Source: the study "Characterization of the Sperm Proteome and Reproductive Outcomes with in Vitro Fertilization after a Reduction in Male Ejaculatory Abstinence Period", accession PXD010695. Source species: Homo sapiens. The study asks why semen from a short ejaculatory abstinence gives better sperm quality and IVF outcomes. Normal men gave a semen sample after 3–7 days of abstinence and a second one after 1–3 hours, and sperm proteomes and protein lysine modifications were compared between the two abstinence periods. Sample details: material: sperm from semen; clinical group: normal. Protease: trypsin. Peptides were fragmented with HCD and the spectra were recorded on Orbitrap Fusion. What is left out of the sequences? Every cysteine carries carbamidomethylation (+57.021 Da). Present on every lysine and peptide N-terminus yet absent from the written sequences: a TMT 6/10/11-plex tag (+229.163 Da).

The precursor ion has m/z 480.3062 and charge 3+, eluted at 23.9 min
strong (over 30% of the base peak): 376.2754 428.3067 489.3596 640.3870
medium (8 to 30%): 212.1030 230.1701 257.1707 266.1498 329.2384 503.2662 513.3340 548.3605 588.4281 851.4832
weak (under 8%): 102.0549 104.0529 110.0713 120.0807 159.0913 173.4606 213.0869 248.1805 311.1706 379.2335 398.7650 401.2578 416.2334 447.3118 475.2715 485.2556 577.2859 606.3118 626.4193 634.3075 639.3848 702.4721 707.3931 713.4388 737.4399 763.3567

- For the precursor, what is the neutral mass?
  M = (m/z − 1.00728) × 3 = 1437.897 Da.

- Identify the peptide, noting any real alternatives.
  VVPDPNVIK
Assignment confidence: 0.99

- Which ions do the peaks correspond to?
  376.2754 = y1+; 489.3596 = y2+; 588.4281 = y3+; 702.4721 = y4+; 329.2384 = b1+; 428.3067 = b2+; 640.3870 = b4+; 737.4399 = b5+; 851.4832 = b6+; 212.1030 = int. PN; 213.0869 = int. PD; 311.1706 = int. PNV; 230.1701 = whole tag

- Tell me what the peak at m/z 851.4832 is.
  m/z 851.4832 is assigned as b6+, that is, the first 6 residues (VVPDPN), charge 1+.

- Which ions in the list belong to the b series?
  b1, b2, b4, b5 and b6.

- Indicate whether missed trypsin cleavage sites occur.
  None.

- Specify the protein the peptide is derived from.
  ATP-dependent RNA helicase DDX19A (DDX19A, Q9NUU7), residues 287 to 295 (other genes whose proteins hold it: 1).